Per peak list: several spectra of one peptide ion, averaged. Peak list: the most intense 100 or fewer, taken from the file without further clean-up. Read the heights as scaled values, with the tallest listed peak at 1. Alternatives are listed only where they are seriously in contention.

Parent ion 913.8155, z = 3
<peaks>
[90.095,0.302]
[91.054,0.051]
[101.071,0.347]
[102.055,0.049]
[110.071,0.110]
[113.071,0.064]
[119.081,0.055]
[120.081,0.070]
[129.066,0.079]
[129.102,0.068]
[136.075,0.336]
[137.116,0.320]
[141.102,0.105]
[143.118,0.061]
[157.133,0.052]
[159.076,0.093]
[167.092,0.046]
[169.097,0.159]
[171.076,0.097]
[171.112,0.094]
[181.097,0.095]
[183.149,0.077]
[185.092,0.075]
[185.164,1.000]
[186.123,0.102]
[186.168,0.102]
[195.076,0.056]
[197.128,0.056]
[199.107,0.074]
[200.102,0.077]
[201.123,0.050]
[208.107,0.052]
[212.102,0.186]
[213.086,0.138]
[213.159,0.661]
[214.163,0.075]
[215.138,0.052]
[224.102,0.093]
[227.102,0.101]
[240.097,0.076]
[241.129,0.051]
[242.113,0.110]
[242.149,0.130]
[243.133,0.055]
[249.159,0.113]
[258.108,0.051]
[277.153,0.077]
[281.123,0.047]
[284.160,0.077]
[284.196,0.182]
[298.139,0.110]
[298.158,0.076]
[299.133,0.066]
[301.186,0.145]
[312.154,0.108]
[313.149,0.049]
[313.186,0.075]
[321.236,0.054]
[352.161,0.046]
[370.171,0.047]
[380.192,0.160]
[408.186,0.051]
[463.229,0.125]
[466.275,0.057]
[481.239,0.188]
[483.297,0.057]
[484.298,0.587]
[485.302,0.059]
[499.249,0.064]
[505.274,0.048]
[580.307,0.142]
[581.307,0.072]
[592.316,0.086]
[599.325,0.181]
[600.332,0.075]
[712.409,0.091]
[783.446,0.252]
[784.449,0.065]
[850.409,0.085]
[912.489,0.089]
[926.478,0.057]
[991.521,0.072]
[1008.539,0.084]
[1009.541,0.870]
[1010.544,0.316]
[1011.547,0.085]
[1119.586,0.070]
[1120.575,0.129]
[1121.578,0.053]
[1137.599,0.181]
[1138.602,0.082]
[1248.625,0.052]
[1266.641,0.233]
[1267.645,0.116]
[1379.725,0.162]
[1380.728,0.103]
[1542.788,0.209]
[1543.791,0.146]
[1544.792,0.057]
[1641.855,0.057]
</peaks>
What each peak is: 321.236 y2, 484.298 y3, 599.325 y4, 712.409 y5, 783.446 y6, 1009.541 y8, 505.274 y8^2, 1137.599 y9, 1266.641 y10, 1379.725 y11, 1542.788 y12, 1641.855 y13, 213.159 b2, 284.196 b3, 581.307 y4-H2O, 991.521 y8-H2O, 1119.586 y9-H2O, 1120.575 y9-NH3, 1248.625 y10-H2O, 185.164 a2, 141.102 int. PA-CO, 159.076 int. AS, 169.097 int. PA, 199.107 int. PE-CO, 200.102 int. AQ, 201.123 int. TV, 215.138 int. LE-CO, 227.102 int. PE, 240.097 int. EQ-H2O, 243.133 int. LE, 249.159 int. YL-CO, 258.108 int. EQ, 277.153 int. YL, 298.139 int. PEA, 499.249 int. PAQTT, 101.071 imm Q, 102.055 imm E, 136.075 imm Y, 186.168 a2 M+1, 214.163 b2 M+1, 485.302 y3 M+1, 600.332 y4 M+1, 784.449 y6 M+1, 1010.544 y8 M+1, 1011.547 y8 M+2, 1121.578 y9-NH3 M+1, 1138.602 y9 M+1, 1267.645 y10 M+1, 1380.728 y11 M+1, 1543.791 y12 M+1, 1544.792 y12 M+2
Top candidate: VIASTQPAQTTVYLEQPEAIDYK[Label:13C(6)15N(2)]R[Label:13C(6)15N(4)]
Estimated probability: 99%
Lower-ranked matches: none in contention
Mods: a heavy SILAC label on K23 and a heavy SILAC label on R24 | Monoisotopic mass: 2738.4246 Da | Explained intensity: 65% | Bonds covered: 13 of 23 | Order not shown by the fragments: V1-I2, S4-T11, P17-E18, K23-R24

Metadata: Taxonomy: Escherichia coli. Dissociation method: HCD.